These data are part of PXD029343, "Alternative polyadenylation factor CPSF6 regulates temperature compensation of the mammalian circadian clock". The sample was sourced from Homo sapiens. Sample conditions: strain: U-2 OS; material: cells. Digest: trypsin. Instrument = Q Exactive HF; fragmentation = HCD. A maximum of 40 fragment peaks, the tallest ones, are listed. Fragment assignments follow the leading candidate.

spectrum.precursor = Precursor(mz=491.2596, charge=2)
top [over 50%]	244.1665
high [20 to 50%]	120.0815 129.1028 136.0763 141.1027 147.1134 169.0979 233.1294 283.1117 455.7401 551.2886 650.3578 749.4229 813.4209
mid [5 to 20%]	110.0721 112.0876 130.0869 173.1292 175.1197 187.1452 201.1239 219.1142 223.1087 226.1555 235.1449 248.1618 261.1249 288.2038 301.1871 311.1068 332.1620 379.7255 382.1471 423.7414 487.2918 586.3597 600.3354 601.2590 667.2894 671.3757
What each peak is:
y1	147.1134
y2	248.1618
y5	551.2886
y6	650.3578
y7	813.4209
y8++	455.7401
b2	169.0979
b3	332.1620
y1-H2O	129.1028
y1-NH3	130.0869
y5-CH4SO	487.2918
y6-CH4SO	586.3597
y7-CH4SO	749.4229
y8-CH4SO++	423.7414
a2	141.1027
Imm-Y	136.0763
First choice: APYVGM(+15.99)VTK [firm, 99%]
Modified residues: oxidation on M6; Formula: C44H72N10O13S; Error: +4.6 ppm; Intensity explained: 46%; Backbone bonds with an ion: 6 of 8; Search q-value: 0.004; Taxon: Homo sapiens; Order taken from the database: G5-V7